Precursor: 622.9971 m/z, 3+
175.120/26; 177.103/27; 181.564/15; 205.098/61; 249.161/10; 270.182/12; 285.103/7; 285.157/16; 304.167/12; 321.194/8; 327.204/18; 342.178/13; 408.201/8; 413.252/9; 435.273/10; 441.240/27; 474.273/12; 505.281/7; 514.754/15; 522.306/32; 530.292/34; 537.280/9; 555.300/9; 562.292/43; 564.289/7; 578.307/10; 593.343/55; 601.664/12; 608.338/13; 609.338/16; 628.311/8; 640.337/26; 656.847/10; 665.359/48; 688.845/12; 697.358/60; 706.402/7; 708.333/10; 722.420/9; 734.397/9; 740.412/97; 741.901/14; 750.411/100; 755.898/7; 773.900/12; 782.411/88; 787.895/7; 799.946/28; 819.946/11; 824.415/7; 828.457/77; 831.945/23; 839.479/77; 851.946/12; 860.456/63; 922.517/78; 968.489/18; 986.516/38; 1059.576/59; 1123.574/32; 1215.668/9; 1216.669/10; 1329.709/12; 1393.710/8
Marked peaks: y1 +R = 175.120 | y3 +FI = 435.273 | y4 +S = 522.306 | y5 +A = 593.343 | y6 +F = 740.412 | y7 +V = 839.479 | y8 +M[+15.9949] = 986.516 | y9 +H = 1123.574 | y9++ = 562.292 | y11++ +GV = 640.337 | y12 +N = 1393.710 | y12++ = 697.358 | y13++ +K[+42.0106] = 782.411 | y14++ +V = 831.945 | y15++ +G = 860.456 | b2 +FG = 205.098 | b3 +V = 304.167 | b4 +K[+42.0106] = 474.273 | b8++ = 441.240 | b9++ +M[+15.9949] = 514.754 | b10++ +V = 564.289 | y4-NH3 = 505.281 | y8-CH4SO = 922.517 | y9-CH4SO = 1059.576 | y9-CH4SO++ = 530.292 | y11-CH4SO = 1215.668 | y11-CH4SO++ = 608.338 | y12-CH4SO = 1329.709 | y12-CH4SO++ = 665.359 | y12-NH3++ = 688.845 | y13-CH4SO++ = 750.411 | y13-NH3++ = 773.900 | y14-CH4SO++ = 799.946 | y15-CH4SO++ = 828.457 | y15-NH3++ = 851.946 | b6-NH3 = 628.311 | a2 = 177.103 | precursor-CH4SO+++ = 601.664 | int VK[+42.0106] = 270.182 | int HM[+15.9949] = 285.103 | int K[+42.0106]N = 285.157 | int GVK[+42.0106] = 327.204 | int K[+42.0106]NG = 342.178 | int NGVH = 408.201 | y11-CH4SO iso1 = 1216.669
Plausible peptides:
1. FGVK[+42.0106]NGVHM[+15.9949]VFASFIR: 0.99
Molecular formula: C87H131N23O21S
Monoisotopic mass: 1865.9611 Da
Mass error: +4.5 ppm
Matched intensity: 88%
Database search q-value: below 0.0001
From protein: Pyruvate kinase 1 (CDC19, P00549)
Location: 201-216
Observed mass: 1865.969 Da
Residues the ladder does not order: G6-V7, F14-I15

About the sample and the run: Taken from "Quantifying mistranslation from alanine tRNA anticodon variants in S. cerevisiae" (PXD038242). Sample source (organism): Saccharomyces cerevisiae. Experimental condition: material: cells; medium: medium lacking leucine and uracil. Proteins were digested with trypsin. MS instrument: Orbitrap Eclipse | fragmentation: HCD.